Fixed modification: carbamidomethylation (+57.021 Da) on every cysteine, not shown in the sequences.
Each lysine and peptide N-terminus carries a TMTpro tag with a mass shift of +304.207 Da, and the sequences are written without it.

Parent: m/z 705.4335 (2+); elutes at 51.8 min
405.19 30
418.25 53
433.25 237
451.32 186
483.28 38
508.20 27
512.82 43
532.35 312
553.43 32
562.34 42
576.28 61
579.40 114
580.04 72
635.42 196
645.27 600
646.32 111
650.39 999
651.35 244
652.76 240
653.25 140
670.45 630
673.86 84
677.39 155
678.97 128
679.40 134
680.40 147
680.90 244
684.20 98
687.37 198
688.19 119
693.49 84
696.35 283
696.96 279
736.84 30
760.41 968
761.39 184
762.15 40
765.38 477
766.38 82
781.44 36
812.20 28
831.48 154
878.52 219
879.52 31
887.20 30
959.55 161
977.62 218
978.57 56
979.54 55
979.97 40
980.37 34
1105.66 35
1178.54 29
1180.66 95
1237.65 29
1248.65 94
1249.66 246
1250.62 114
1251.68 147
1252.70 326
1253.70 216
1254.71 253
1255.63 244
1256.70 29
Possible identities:
* QVLDAQK (confidence 0.99)
Formula: C50[13C]14H110N12[15N]4O18
Bond coverage: 6 of 6
Protein match: Molybdenum ABC transporter, periplasmic molybdenum-binding protein ModA (KY5_2512c, A0A291Q6W7)
Protein positions: 165-171
Species: Streptomyces formicae
Neutral mass: 1408.852 Da
Order not fixed by the main ion series: none
Fragment ions: 405.19 [a1], 433.25 [b1], 451.32 [y1], 532.35 [b2], 562.34 [y2-NH3], 579.40 [y2], 645.27 [b3], 646.32 [b3+i], 650.39 [y3], 651.35 [y3+i], 696.35 [prec-H2O(2+)], 760.41 [b4], 761.39 [b4+i], 765.38 [y4], 766.38 [y4+i], 831.48 [b5], 878.52 [y5], 879.52 [y5+i], 959.55 [b6], 977.62 [y6], 978.57 [y6+i]

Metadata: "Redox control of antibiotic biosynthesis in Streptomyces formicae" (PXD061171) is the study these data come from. organism=Streptomyces formicae. Conditions of this sample: material: whole-cell biomass; medium: SFM agar; time: 5 days growth. The digesting enzyme was trypsin. The mass spectrometer used was Orbitrap Eclipse, with CID as the fragmentation method. Expect fragment mass errors of up to 0.5 m/z.